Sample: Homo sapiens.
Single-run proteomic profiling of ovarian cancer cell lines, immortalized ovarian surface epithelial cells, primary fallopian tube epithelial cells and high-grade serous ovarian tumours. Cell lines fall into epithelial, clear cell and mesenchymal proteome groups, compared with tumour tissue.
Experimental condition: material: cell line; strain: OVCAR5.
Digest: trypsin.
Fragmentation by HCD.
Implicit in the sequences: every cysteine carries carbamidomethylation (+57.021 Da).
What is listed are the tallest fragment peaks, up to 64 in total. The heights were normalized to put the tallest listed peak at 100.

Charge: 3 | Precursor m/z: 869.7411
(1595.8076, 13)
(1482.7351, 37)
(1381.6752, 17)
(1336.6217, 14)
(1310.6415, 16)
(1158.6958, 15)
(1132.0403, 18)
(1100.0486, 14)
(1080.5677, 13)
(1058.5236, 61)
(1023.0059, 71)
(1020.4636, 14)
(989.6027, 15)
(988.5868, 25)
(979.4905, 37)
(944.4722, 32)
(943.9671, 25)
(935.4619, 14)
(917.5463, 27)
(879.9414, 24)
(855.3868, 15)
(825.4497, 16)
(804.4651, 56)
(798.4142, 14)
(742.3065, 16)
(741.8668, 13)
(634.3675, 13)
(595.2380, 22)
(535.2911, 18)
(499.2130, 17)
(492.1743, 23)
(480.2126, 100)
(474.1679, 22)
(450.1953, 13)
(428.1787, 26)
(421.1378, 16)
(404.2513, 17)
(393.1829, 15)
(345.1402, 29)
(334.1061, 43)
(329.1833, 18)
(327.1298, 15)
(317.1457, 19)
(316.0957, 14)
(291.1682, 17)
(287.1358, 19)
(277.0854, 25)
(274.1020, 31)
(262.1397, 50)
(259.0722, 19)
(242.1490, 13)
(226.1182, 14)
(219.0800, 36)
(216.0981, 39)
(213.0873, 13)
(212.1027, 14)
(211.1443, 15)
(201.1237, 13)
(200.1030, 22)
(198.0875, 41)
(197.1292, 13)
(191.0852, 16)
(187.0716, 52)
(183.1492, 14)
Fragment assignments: 262.14 (y2 +DK); 393.18 (y3 +M); 480.21 (y4 +S); 595.24 (y5 +D); 742.31 (y6 +F); 855.39 (y7 +L); 1310.64 (y11); 1381.68 (y12 +A); 1482.74 (y13 +T); 741.87 (y13(2+)); 1595.81 (y14 +I); 798.41 (y14(2+)); 879.94 (y15(2+) +Y); 943.97 (y16(2+) +Q); 979.49 (y17(2+) +A); 1023.01 (y18(2+) +S); 1058.52 (y19(2+) +A); 1132.04 (y20(2+) +M[Oxidation]); 216.10 (b3 +ASG); 345.14 (b4 +E); 492.17 (b5 +M[Oxidation]); 935.46 (y16-NH3(2+)); 1100.05 (y20-CH4SO(2+)); 198.09 (b3-H2O); 327.13 (b4-H2O); 428.18 (b5-CH4SO); 474.17 (b5-H2O); 499.21 (b6-CH4SO); 317.15 (a4); 187.07 (int GE); 191.09 (int M[Oxidation]A-CO); 200.10 (int AQ); 219.08 (int M[Oxidation]A); 274.10 (int SGE); 277.09 (int EM[Oxidation]); 287.14 (int SAQ); 316.10 (int GEM[Oxidation]-H2O); 334.11 (int GEM[Oxidation]); 421.14 (int SGEM[Oxidation]); 450.20 (int SAQY); 944.47 (y16(2+) isotope)
Match: ASGEM[Oxidation]ASAQYITAALRDLFDSMDK, 0.99
Elemental formula: C110H175N29O40S2
Theoretical neutral mass: 2606.1993 Da
Precursor mass error: +0.8 ppm
Explained intensity: 74%
Residues whose order the peaks leave open: A1-G3, A14-D17, D23-K24
Probable co-eluting peptide: TNLYQDDAVTGEAAGLALGLVMLGSK, 3+, precursor 869.78. Ions: 291.17 (y3); 329.18 (b3); 404.25 (y4); 535.29 (y5); 804.47 (y8); 917.55 (y9); 988.59 (y10); 1020.46 (b9); 1158.70 (y12)